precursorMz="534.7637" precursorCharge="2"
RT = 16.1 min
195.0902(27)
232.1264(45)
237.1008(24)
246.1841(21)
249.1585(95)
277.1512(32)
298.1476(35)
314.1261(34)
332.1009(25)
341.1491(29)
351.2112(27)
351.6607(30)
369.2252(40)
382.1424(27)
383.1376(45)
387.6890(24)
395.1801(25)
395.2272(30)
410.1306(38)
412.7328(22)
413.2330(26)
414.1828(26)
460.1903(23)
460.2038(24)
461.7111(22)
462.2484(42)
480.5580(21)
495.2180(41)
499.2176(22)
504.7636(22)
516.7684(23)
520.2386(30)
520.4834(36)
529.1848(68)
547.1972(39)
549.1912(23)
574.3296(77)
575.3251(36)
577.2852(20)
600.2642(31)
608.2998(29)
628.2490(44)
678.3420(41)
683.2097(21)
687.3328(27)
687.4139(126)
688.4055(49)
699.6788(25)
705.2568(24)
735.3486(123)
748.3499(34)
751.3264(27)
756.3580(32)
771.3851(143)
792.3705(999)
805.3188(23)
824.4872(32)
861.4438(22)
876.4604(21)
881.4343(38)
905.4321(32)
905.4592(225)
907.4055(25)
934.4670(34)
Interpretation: YLGGTDDTVK
P(correct): 99%
Other candidates: -
Molecular formula: C46H73N11O18
Protein: Liver carboxylesterase 1 (CES1, P23141)
Species: Homo sapiens
Neutral mass: 1067.513 Da
Peaks accounted for: y8 792.3705 | y9 905.4592 | y7 735.3486 | a2 249.1585 | y4 462.2484 | y6 678.3420 | b2 277.1512 | y8-H2O++ 387.6890 | y2 246.1841 | y5 577.2852

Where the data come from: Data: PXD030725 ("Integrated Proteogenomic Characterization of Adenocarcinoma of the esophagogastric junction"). Taxonomy: Homo sapiens. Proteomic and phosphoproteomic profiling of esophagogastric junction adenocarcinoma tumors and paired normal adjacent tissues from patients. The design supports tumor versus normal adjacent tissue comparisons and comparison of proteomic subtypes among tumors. Conditions of this sample: material: esophagogastric junction tissue. The digesting enzyme was trypsin. Acquisition instrument: autoflex.